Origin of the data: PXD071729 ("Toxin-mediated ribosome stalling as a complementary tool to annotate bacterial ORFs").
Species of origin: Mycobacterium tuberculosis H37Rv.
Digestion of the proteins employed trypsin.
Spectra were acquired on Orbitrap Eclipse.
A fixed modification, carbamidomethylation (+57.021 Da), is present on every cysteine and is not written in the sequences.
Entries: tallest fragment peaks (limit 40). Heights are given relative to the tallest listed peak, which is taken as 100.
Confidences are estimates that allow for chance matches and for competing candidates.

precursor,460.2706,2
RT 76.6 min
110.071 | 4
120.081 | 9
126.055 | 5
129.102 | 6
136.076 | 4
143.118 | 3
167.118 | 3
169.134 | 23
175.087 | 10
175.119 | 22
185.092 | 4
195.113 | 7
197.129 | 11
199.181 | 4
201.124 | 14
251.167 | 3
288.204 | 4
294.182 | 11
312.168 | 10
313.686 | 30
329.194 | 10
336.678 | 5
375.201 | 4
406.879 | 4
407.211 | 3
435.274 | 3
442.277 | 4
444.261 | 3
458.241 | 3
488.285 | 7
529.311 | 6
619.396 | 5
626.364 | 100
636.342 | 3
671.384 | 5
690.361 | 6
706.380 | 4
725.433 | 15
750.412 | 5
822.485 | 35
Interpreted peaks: a2 = 167.118, int(PV-CO) = 169.134, y1 = 175.119, int(PS) = 185.092, b2 = 195.113, int(PV) = 197.129, int(SI) = 201.124, b3 = 294.182, y3-NH3 = 312.168, y6^2 = 313.686, y3 = 329.194, y4 = 442.277, y5 = 529.311, y6 = 626.364, y7 = 725.433, y8 = 822.485
Putative IDs:
#1 PPVPSIPGR (99%)
Chemical formula: C42H70N12O11
Intensity explained: 73%
Bonds covered: 7 of 8
From protein: Possible protease IV SppA (Endopeptidase IV) (Signal peptide peptidase) (sppA, P95072)
Position in protein: 318-326
Observed mass: 918.527 Da
Peptide ends: one end was not made by the enzyme
Residues the ladder does not order: P7-G8